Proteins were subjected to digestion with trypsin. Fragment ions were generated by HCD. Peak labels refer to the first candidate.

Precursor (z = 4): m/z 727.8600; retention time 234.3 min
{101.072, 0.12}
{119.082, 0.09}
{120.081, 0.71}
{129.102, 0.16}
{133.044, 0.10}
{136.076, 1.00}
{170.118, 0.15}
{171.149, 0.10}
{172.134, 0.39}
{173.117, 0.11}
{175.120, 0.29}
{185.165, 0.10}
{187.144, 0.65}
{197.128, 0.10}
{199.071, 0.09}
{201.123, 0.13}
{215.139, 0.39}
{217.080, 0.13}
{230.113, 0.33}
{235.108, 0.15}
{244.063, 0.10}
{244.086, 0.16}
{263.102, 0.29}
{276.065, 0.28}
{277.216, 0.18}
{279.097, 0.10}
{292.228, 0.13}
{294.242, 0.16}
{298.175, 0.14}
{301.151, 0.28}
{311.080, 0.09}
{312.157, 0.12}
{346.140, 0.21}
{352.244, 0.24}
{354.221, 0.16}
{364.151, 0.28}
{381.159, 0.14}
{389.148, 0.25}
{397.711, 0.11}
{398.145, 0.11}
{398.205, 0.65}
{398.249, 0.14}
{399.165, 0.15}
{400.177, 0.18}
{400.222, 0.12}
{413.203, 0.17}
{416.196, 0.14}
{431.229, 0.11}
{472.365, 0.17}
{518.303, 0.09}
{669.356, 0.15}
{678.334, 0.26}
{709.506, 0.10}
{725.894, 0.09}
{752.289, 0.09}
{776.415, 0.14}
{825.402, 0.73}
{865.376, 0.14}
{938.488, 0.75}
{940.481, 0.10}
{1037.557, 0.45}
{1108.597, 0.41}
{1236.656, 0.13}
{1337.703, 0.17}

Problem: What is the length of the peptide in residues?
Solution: Number of residues: 24.

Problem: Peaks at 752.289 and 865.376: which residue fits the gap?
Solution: The residue matching the gap of 113.087 is leucine or isoleucine (L/I), residue mass 113.084.

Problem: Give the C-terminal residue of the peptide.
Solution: R (arginine).

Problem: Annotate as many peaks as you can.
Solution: 101.072: imm. Q, 120.081: imm. F, 133.044: imm. C(cam), 136.076: imm. Y, 175.120: y1, 187.144: internal-TL-CO, 197.128: internal-TL-H2O, 199.071: internal-DT-H2O, 215.139: internal-TL, 217.080: internal-DT, 230.113: internal-TQ, 235.108: a2, 263.102: b2, 276.065: internal-C[Carbamidomethyl]D, 279.097: internal-YD, 301.151: internal-TQA, 346.140: b3-H2O, 364.151: b3, 389.148: internal-LC[Carbamidomethyl]D, 400.222: internal-TQAV, 413.203: y6(2+), 518.303: y4, 669.356: y11(2+), 678.334: y5, 725.894: y12(2+), 752.289: b6, 776.415: y13(2+), 825.402: y6, 865.376: b7, 938.488: y7, 1037.557: y8, 1108.597: y9, 1236.656: y10, 1337.703: y11

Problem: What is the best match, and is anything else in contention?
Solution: FDTLC[Carbamidomethyl]DLYDTLTITQAVIFC[Carbamidomethyl]NTKR
Assignment confidence: confident, 99%